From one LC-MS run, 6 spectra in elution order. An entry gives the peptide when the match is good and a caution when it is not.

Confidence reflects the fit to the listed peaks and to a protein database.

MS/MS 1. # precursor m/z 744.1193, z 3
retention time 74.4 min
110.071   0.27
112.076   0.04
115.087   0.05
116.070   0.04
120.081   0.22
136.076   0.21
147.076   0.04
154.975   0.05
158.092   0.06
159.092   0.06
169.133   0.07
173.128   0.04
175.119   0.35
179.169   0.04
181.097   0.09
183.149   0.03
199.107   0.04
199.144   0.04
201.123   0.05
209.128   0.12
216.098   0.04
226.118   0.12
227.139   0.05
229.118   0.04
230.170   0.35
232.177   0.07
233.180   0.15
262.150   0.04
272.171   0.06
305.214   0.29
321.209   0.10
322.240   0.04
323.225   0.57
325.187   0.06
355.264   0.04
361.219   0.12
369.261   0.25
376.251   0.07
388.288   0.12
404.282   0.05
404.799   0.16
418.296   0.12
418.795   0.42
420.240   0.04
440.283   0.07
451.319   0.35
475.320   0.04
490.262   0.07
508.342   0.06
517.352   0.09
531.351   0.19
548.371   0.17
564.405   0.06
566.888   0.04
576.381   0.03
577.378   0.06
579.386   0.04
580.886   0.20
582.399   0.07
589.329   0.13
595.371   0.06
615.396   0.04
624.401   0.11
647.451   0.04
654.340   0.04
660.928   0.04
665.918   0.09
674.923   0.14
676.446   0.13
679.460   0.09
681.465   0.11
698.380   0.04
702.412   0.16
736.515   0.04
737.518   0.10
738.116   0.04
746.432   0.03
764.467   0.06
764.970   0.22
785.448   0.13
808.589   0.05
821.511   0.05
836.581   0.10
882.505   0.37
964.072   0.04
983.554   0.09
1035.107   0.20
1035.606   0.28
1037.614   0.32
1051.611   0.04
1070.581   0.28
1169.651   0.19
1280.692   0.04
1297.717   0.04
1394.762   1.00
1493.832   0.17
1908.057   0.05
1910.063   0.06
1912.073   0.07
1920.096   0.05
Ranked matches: {"(+304.21)-K(+304.21)VPQVSTPT(-18.01)LVEVSR": "90%"}
Peak annotations: 175.12 is y1 +R, 262.15 is y2 +S, 361.22 is y3 +V, 490.26 is y4 +E, 589.33 is y5 +V, 702.41 is y6 +L, 785.45 is y7 +T(-18.01), 882.51 is y8 +P, 983.55 is y9 +T, 1070.58 is y10 +S, 1169.65 is y11 +V, 1297.72 is y12 +Q, 1394.76 is y13 +P, 1493.83 is y14 +V, 737.52 is b1 +(+304.21)-K(+304.21), 369.26 is b1²⁺, 836.58 is b2 +V, 418.80 is b2²⁺, 531.35 is b4²⁺ +PQ, 580.89 is b5²⁺ +V, 624.40 is b6²⁺ +S, 674.92 is b7²⁺ +T, 764.97 is b9²⁺ +PT(-18.01), 821.51 is b10²⁺ +L, 158.09 is y1-NH3, 1280.69 is y12-NH3, 615.40 is b6-H2O²⁺, 665.92 is b7-H2O²⁺, 808.59 is a2, 738.12 is p-H2O³⁺, 181.10 is internal PT(-18.01), 199.11 is internal TP, 201.12 is internal VE-CO, 226.12 is internal PQ, 229.12 is internal VE, 325.19 is internal VPQ, 305.21 is intact tag

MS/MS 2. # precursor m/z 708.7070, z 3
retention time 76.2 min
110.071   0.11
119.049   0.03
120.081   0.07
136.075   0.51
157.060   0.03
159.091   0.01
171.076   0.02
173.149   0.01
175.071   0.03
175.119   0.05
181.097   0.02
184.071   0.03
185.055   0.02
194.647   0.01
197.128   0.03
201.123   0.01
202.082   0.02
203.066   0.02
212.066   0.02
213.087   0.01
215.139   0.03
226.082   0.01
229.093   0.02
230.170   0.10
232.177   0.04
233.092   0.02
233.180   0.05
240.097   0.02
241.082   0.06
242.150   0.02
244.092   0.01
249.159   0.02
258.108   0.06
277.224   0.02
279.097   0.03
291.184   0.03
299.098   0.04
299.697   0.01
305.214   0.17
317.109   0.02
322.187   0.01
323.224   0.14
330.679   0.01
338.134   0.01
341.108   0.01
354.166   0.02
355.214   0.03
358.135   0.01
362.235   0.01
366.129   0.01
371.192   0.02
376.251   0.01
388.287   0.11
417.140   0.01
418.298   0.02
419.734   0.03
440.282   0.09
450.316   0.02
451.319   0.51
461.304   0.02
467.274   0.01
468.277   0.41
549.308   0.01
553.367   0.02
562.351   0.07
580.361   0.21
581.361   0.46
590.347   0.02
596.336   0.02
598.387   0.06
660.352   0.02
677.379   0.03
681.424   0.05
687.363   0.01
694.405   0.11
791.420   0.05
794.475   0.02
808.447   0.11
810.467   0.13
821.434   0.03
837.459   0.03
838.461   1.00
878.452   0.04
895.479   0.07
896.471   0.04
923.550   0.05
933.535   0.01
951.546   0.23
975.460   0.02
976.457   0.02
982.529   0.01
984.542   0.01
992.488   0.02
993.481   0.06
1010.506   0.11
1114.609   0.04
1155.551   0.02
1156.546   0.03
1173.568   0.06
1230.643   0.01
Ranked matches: {"(+304.21)-YLQEIYN(+0.98)SNNQ(+0.98)K(+304.21)": "95%"}
Peak annotations: 451.32 is y1 +K(+304.21), 580.36 is y2 +Q(+0.98), 694.41 is y3 +N, 808.45 is y4 +N, 895.48 is y5 +S, 1010.51 is y6 +N(+0.98), 1173.57 is y7 +Y, 468.28 is b1 +(+304.21)-Y, 581.36 is b2 +L, 838.46 is b4 +QE, 951.55 is b5 +I, 1114.61 is b6 +Y, 562.35 is y2-H2O, 677.38 is y3-NH3, 791.42 is y4-NH3, 878.45 is y5-NH3, 992.49 is y6-H2O, 993.48 is y6-NH3, 1155.55 is y7-H2O, 1156.55 is y7-NH3, 821.43 is b4-NH3, 933.54 is b5-H2O, 440.28 is a1, 553.37 is a2, 681.42 is a3, 810.47 is a4, 923.55 is a5, 175.07 is internal N(+0.98)S-CO, 184.07 is internal SN-H2O, 185.06 is internal N(+0.98)S-H2O, 202.08 is internal SN, 203.07 is internal N(+0.98)S, 229.09 is internal NN, 240.10 is internal QE-H2O, 242.15 is internal LQ, 244.09 is internal NQ(+0.98), 258.11 is internal QE, 279.10 is internal YN(+0.98), 299.10 is internal N(+0.98)SN-H2O, 317.11 is internal N(+0.98)SN, 358.14 is internal NNQ(+0.98), 366.13 is internal YN(+0.98)S, 371.19 is internal LQE, 136.08 is imm Y, 305.21 is intact tag

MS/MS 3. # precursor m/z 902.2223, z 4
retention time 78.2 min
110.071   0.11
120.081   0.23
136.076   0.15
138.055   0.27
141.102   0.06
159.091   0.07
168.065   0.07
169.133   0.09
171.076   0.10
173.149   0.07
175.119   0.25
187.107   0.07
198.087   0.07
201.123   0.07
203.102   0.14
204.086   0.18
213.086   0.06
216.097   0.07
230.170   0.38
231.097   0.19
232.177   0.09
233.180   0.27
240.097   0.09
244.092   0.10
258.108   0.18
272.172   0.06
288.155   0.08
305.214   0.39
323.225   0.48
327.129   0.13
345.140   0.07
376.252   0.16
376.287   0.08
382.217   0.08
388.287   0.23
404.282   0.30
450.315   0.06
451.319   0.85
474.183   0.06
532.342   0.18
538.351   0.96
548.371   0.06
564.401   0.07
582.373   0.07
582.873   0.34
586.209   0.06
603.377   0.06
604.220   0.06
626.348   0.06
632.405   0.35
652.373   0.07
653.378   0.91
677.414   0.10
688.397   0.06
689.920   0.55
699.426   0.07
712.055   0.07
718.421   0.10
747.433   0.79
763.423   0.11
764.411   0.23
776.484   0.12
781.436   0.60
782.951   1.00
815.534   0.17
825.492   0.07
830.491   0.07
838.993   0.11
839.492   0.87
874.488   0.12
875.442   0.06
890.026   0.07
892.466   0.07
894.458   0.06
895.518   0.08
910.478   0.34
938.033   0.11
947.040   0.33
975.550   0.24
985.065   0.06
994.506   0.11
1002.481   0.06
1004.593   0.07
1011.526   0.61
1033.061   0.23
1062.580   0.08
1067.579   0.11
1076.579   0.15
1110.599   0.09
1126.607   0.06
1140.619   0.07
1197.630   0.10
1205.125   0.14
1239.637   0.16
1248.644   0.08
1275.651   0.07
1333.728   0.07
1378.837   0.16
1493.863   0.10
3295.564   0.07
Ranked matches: no reliable match

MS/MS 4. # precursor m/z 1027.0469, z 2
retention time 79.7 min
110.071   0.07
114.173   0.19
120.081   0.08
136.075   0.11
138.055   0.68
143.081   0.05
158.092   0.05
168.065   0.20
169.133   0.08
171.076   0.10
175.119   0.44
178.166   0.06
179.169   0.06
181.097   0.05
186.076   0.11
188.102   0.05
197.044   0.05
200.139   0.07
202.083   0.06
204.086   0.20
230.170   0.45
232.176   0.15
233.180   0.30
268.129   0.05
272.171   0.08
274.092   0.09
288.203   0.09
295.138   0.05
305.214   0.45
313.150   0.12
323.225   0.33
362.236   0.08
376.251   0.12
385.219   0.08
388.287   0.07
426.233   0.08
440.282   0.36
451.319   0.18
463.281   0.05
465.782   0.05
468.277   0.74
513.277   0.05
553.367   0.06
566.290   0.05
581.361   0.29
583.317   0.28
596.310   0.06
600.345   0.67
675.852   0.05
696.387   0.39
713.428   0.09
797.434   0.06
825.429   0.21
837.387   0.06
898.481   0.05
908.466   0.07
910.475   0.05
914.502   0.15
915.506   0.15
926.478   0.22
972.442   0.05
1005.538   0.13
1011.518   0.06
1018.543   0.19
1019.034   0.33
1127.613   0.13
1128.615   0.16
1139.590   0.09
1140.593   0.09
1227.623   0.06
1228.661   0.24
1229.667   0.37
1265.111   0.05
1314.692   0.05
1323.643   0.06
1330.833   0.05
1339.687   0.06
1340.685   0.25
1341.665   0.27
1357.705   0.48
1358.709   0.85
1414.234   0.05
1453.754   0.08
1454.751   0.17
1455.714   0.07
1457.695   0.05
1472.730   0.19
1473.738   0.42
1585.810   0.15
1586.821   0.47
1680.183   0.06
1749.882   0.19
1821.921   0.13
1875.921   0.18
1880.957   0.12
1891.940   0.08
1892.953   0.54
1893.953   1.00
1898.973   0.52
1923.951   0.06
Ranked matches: {"(+304.21)-YIDETVNSNIPTNLR": "99%"}
Peak annotations: 175.12 is y1 +R, 288.20 is y2 +L, 600.35 is y5 +PTN, 713.43 is y6 +I, 914.50 is y8 +SN, 1127.61 is y10 +VN, 1228.66 is y11 +T, 1357.71 is y12 +E, 1472.73 is y13 +D, 1585.81 is y14 +I, 468.28 is b1 +(+304.21)-Y, 581.36 is b2 +I, 696.39 is b3 +D, 825.43 is b4 +E, 926.48 is b5 +T, 1139.59 is b7 +VN, 1453.75 is b10 +SNI, 158.09 is y1-NH3, 385.22 is y3-NH3, 583.32 is y5-NH3, 1011.52 is y9-NH3, 1339.69 is y12-H2O, 1455.71 is y13-NH3, 908.47 is b5-H2O, 1323.64 is b9-NH3, 440.28 is a1, 553.37 is a2, 797.43 is a4, 898.48 is a5, 295.14 is internal PTN-H2O, 313.15 is internal PTN, 426.23 is internal NIPT, 136.08 is imm Y, 305.21 is intact tag, 915.51 is y8 iso1, 1128.62 is y10 iso1, 1140.59 is b7 iso1, 1229.67 is y11 iso1

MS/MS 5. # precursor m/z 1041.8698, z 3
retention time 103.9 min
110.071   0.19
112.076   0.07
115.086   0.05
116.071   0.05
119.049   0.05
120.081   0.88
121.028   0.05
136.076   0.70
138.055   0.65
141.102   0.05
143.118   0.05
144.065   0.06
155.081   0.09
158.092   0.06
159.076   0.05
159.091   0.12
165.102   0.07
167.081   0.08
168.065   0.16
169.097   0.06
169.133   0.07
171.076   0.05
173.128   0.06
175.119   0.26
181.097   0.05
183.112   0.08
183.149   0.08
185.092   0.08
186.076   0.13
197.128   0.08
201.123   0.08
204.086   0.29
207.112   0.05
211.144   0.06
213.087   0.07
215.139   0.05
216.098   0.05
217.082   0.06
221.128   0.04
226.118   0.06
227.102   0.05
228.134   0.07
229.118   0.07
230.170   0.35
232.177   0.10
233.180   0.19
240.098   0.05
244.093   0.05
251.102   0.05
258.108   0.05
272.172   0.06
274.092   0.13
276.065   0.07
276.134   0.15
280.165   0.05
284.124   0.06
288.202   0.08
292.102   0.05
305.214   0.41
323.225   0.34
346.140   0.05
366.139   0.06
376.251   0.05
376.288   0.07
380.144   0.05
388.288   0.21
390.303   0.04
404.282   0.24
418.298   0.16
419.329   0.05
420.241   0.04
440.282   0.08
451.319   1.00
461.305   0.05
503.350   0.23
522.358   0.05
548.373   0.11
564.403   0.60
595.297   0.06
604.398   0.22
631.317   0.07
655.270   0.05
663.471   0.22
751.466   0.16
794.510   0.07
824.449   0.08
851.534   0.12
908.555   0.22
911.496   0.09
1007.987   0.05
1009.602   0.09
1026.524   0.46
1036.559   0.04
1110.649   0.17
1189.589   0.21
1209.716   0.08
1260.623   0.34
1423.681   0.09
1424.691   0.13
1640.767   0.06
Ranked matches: {"(+304.21)-VVTFC(+57.02)DYAYN(+0.98)TFQVTTGGMVLK(+304.21)": "70%", "(+304.21)-VVTFC(+57.02)DYAYNTFQ(+0.98)VTTGGMVLK(+304.21)": "20%"}
Peak annotations, taking the likeliest candidate: 451.32 is y1 +K(+304.21), 564.40 is y2 +L, 663.47 is y3 +V, 794.51 is y4 +M, 851.53 is y5 +G, 908.56 is y6 +G, 1009.60 is y7 +T, 1110.65 is y8 +T, 1209.72 is y9 +V, 404.28 is b1 +(+304.21)-V, 503.35 is b2 +V, 604.40 is b3 +T, 751.47 is b4 +F, 911.50 is b5 +C(+57.02), 1026.52 is b6 +D, 1189.59 is b7 +Y, 1260.62 is b8 +A, 1423.68 is b9 +Y, 376.29 is a1, 159.08 is internal TG, 173.13 is internal VT-CO, 183.11 is internal VT-H2O, 201.12 is internal VT, 216.10 is internal TGG, 217.08 is internal N(+0.98)T, 228.13 is internal QV, 276.07 is internal C(+57.02)D, 276.13 is internal FQ, 380.14 is internal YN(+0.98)T, 120.08 is imm F, 136.08 is imm Y, 305.21 is intact tag, 1424.69 is b9 iso1

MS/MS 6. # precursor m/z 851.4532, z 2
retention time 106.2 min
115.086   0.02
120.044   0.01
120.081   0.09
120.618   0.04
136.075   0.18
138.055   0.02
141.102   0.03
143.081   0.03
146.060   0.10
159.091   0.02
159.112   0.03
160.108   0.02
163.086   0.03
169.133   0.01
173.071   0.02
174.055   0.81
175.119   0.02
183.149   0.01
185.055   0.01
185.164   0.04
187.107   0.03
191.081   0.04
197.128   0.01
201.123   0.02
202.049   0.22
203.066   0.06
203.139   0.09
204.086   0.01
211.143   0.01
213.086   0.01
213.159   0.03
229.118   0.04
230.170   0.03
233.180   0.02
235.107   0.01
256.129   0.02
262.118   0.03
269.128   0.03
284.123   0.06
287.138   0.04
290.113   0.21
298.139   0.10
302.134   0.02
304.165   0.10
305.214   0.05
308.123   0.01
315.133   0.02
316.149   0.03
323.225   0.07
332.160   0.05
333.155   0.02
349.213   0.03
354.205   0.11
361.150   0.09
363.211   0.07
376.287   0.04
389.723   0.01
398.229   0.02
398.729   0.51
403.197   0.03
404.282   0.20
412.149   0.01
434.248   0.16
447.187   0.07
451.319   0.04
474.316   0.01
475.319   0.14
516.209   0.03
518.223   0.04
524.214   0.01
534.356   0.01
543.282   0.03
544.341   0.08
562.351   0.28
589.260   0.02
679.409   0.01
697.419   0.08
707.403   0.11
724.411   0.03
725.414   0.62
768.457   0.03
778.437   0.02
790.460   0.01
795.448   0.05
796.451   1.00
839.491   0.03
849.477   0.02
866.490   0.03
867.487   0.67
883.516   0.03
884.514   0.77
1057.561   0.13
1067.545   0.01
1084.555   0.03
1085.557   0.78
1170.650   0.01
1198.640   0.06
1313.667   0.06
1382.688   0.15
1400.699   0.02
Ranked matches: {"(+304.21)-VASYAAW(+31.99)IDSVLA": "90%"}
Peak annotations: 203.14 is y2 +LA, 404.28 is b1 +(+304.21)-V, 475.32 is b2 +A, 562.35 is b3 +S, 725.41 is b4 +Y, 796.45 is b5 +A, 867.49 is b6 +A, 1085.56 is b7 +W(+31.99), 1198.64 is b8 +I, 1313.67 is b9 +D, 1400.70 is b10 +S, 544.34 is b3-H2O, 707.40 is b4-H2O, 778.44 is b5-H2O, 849.48 is b6-H2O, 1067.55 is b7-H2O, 1382.69 is b10-H2O, 376.29 is a1, 534.36 is a3, 697.42 is a4, 768.46 is a5, 839.49 is a6, 1057.56 is a7, 1170.65 is a8, 115.09 is internal AA-CO, 143.08 is internal AA, 159.11 is internal SV-CO, 185.06 is internal DS-H2O, 185.16 is internal VL-CO, 187.11 is internal SV, 201.12 is internal ID-CO, 203.07 is internal DS, 213.16 is internal VL, 229.12 is internal ID, 235.11 is internal YA, 262.12 is internal AW(+31.99)-CO, 284.12 is internal DSV-H2O, 290.11 is internal AW(+31.99), 298.14 is internal IDS-H2O, 302.13 is internal DSV, 304.17 is internal W(+31.99)I-CO, 316.15 is internal IDS, 332.16 is internal W(+31.99)I, 361.15 is internal AAW(+31.99), 403.20 is internal AW(+31.99)I, 447.19 is internal W(+31.99)ID, 518.22 is internal AW(+31.99)ID, 524.21 is internal YAAW(+31.99), 136.08 is imm Y, 159.09 is imm W, 305.21 is intact tag

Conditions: The sample derives from Homo sapiens. The protease here was trypsin. Peptides were fragmented with HCD and the spectra were recorded on Orbitrap Exploris 480.